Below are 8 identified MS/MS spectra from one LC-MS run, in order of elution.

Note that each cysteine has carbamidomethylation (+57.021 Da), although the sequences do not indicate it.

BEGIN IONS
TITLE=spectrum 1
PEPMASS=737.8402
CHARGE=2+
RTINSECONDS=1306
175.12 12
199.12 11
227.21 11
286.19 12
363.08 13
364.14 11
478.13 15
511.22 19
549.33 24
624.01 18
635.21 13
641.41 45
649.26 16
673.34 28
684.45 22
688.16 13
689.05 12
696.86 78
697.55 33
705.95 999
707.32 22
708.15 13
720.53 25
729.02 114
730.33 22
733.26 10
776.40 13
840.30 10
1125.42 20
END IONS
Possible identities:
  ERGYETM[+15.9949]VNFGR [fairly high, 90%]
Cleavages seen: 2 of 11 | Precursor neutral mass: 1473.666 Da
Matched peaks: 175.12: y1 | 673.34: y11++ | 729.02: precursor-H2O++

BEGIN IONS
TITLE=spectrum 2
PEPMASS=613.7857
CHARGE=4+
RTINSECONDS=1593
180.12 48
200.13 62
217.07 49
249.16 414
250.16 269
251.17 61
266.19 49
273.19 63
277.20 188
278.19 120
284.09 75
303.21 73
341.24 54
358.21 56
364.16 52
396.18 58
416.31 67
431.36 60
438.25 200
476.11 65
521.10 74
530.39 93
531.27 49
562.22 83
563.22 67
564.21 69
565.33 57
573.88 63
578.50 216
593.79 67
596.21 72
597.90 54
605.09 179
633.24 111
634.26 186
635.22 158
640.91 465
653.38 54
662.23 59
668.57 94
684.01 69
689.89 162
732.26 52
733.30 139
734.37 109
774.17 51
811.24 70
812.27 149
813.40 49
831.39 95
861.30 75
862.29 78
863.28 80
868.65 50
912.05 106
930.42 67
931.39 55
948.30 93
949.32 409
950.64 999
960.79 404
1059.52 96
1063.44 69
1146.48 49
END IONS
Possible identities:
  ASNIM[+15.9949]PSSSFHMSPTSNEDLRK [fairly high, 90%]
  ASNIMPSSSFHM[+15.9949]SPTSNEDLRK [very low, 5%]
Cleavages seen: 11 of 21 | Precursor neutral mass: 2451.114 Da
Matched peaks (top candidate): 266.19: y4++ | 273.19: b3 | 303.21: y2 | 416.31: y3 | 431.36: y7++ | 530.39: y9++ | 640.91: y17+++ | 689.89: y18+++ | 861.30: y7 | 868.65: y15++ | 912.05: y16++ | 960.79: y17++ | 1059.52: y9 | 1146.48: y10

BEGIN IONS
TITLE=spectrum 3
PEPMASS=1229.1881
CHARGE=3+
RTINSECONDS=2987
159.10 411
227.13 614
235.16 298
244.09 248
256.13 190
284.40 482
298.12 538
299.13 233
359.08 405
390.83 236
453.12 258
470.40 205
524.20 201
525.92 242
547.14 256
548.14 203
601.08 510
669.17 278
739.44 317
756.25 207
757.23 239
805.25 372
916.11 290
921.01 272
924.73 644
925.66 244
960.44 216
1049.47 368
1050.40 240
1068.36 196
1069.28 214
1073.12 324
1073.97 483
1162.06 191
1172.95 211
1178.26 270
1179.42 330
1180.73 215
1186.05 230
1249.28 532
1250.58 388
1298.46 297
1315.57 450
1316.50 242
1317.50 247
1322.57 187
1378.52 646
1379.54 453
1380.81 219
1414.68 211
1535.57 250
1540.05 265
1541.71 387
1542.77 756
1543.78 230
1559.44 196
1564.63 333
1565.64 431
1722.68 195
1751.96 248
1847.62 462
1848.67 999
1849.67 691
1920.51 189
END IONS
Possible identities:
  VPSVQGTSPSQSCPEPEAPWWEAEEDEEEENR [fairly high, 90%]
Cleavages seen: 15 of 31 | Precursor neutral mass: 3684.542 Da
Matched peaks: 159.10: imm(W) | 256.13: a3 or b5++ | 284.40: b3 | 547.14: y4 | 669.17: b7 | 739.44: b8-NH3 | 756.25: b8 | 805.25: y6 | 924.73: y14++ | 1049.47: y8 | 1050.40: y8 iso1 | 1068.36: b11 | 1073.12: y17++ | 1178.26: y9 | 1186.05: y19++ | 1249.28: y10 | 1298.46: b13-NH3 | 1315.57: b13 | 1316.50: b13 iso1 | 1378.52: y11 | 1379.54: y11 iso1 | 1541.71: b15 | 1559.44: y26++ | 1564.63: y12 | 1847.62: y14

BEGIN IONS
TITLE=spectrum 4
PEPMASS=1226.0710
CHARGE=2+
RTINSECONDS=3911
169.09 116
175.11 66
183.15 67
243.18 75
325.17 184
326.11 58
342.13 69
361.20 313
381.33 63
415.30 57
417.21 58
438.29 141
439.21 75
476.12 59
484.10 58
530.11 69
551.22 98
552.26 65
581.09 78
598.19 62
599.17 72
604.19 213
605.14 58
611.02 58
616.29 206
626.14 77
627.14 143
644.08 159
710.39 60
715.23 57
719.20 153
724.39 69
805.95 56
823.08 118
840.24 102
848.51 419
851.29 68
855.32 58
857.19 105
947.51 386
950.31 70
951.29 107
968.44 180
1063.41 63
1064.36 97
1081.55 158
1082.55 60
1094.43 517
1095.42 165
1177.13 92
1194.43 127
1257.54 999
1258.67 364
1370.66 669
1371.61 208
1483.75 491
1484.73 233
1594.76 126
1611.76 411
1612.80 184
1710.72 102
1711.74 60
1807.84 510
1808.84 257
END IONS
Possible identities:
  LEGDDNPVQLIYFVEDQDGER [high, 99%]
Cleavages seen: 17 of 20 | Precursor neutral mass: 2450.127 Da
Matched peaks: 175.11: y1 | 243.18: b2 | 361.20: y3 | 415.30: b4 | 476.12: y4 | 530.11: b5 | 604.19: y5 | 605.14: y5 iso1 | 616.29: a6 | 626.14: b6-H2O | 627.14: b6-NH3 | 644.08: b6 | 719.20: y6 | 724.39: b7-NH3 | 840.24: b8 | 848.51: y7 | 947.51: y8 | 950.31: b9-H2O | 951.29: b9-NH3 | 968.44: b9 | 1063.41: b10-H2O | 1064.36: b10-NH3 | 1081.55: b10 | 1082.55: b10 iso1 | 1094.43: y9 | 1095.42: y9 iso1 | 1194.43: b11 | 1257.54: y10 | 1258.67: y10 iso1 | 1370.66: y11 | 1371.61: y11 iso1 | 1483.75: y12 | 1484.73: y12 iso1 | 1594.76: y13-NH3 | 1611.76: y13 | 1612.80: y13 iso1 | 1710.72: y14 | 1711.74: y14 iso1 | 1807.84: y15 | 1808.84: y15 iso1

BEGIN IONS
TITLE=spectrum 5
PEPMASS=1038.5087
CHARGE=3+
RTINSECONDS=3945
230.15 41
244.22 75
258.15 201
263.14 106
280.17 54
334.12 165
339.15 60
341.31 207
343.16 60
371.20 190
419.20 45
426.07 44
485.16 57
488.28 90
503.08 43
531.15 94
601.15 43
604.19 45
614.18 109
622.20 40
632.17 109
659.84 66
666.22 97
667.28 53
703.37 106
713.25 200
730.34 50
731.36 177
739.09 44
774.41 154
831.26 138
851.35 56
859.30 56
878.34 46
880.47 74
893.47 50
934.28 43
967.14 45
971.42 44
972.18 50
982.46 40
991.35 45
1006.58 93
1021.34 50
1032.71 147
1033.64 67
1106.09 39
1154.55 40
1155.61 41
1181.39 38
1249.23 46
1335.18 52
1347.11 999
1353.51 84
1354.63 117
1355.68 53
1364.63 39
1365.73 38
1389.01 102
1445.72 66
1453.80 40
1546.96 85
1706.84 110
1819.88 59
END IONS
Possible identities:
  SNHAEAAQCLVHSAALVAEYLSMLEDRK [fairly high, 90%]
Cleavages seen: 13 of 27 | Precursor neutral mass: 3112.504 Da
Matched peaks: 339.15: b3 | 341.31: b7++ | 485.16: b9++ | 659.84: b12++ | 703.37: b13++ | 739.09: b14++ | 774.41: b15++ or y6-NH3 | 831.26: b16++ | 859.30: y23+++ | 878.34: y7 | 880.47: b17++ | 967.14: y17++ | 991.35: y8 | 1032.71: precursor-H2O+++ | 1154.55: y9 | 1181.39: b11 | 1354.63: y11 | 1355.68: y11 iso1 | 1453.80: y12

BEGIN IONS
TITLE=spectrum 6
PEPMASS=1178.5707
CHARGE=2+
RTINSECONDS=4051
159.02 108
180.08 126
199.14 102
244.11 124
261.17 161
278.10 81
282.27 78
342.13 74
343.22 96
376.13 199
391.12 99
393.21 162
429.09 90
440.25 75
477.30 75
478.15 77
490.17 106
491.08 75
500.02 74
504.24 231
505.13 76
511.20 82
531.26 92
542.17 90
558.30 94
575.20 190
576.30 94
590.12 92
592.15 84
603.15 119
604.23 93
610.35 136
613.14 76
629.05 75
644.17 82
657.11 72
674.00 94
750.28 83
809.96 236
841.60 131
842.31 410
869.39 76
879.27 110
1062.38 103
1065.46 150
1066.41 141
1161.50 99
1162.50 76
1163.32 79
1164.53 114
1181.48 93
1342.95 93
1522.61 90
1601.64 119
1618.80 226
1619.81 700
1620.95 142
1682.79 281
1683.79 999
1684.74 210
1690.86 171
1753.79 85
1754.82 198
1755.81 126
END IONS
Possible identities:
  LM[+15.9949]DQVAPPM[+15.9949]YIWEQLASGFK [fairly high, 90%]
Cleavages seen: 9 of 19 | Precursor neutral mass: 2355.127 Da
Matched peaks: 159.02: imm(W) | 261.17: b2 | 376.13: b3 | 504.24: b4 | 505.13: b4 iso1 | 575.20: a5 | 590.12: y10++ | 603.15: b5 | 657.11: b6-NH3 | 750.28: y7 | 842.31: y14++ | 879.27: y8 | 1065.46: y9 | 1161.50: b10-NH3 or y10-NH3 | 1682.79: y14 | 1753.79: y15

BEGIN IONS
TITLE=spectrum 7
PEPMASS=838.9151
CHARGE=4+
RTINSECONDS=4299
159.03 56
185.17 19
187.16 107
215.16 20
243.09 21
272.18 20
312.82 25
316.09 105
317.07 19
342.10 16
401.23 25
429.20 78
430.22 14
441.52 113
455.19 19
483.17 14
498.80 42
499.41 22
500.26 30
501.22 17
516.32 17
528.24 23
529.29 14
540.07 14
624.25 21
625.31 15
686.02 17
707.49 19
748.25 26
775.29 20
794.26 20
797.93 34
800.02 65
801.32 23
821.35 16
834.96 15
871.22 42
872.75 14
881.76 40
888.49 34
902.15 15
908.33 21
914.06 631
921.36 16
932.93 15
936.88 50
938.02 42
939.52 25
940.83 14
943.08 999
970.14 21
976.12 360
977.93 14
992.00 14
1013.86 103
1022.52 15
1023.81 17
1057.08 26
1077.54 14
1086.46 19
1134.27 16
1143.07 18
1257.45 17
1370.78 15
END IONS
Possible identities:
  GEELVSPEDLLEWLRPFCADDAWPVRPR [fairly high, 90%]
Cleavages seen: 9 of 27 | Precursor neutral mass: 3351.631 Da
Matched peaks: 187.16: b2 | 272.18: y2 | 312.82: y5++ | 316.09: b3 | 401.23: a4 | 429.20: b4 | 430.22: b4 iso1 | 441.52: y7++ | 498.80: y8++ | 500.26: a5 | 528.24: b5 | 624.25: y5 | 800.02: y19+++

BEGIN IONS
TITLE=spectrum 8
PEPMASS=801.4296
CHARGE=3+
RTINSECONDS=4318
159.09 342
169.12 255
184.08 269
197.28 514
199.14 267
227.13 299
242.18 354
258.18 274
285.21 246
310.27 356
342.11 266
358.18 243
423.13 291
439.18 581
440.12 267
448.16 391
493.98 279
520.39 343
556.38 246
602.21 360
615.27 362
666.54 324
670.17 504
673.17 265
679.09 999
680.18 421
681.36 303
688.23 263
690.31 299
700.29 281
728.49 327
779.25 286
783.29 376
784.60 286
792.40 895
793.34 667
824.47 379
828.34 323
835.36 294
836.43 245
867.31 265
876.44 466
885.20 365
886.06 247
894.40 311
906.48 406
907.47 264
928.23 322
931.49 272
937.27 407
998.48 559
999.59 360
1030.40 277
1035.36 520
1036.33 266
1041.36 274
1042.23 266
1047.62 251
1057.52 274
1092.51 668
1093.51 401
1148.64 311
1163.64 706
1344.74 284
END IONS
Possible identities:
  AAAAGM[+15.9949]LLLGLLQAGGSVLGQAM[+15.9949]EK [high, 99%]
Cleavages seen: 14 of 24 | Precursor neutral mass: 2401.267 Da
Matched peaks: 258.18: y2-H2O | 285.21: b4 | 342.11: b5 | 358.18: b8++ | 423.13: y3 | 493.98: y4 | 556.38: b12++ | 602.21: b7 | 679.09: y6 | 680.18: y6 iso1 | 792.40: y7 | 828.34: b9 | 835.36: y17-H2O++ | 867.31: b10-H2O | 998.48: b11 | 999.59: b11 iso1 | 1035.36: y10 | 1036.33: y10 iso1 | 1092.51: y11 | 1093.51: y11 iso1 | 1163.64: y12

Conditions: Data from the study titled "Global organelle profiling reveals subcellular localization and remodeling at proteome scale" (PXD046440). The study covers Homo sapiens and Human coronavirus OC43. The study maps the subcellular location of human proteins by immuno-capture of organelles and subcellular structures from HEK293 cells carrying CRISPR-introduced endogenous tags, followed by mass spectrometry. It also profiles how protein localization changes after infection with coronavirus OC43. A centrifugation-based nuclear/organelle/cytosol fractionation complements the immunoprecipitations. Sample details: strain: HEK293; material: cells. Proteins were digested with trypsin. Recorded with HCD fragmentation (instrument: Orbitrap Fusion Lumos). Fragment masses are of low resolution, good to about 0.5 m/z.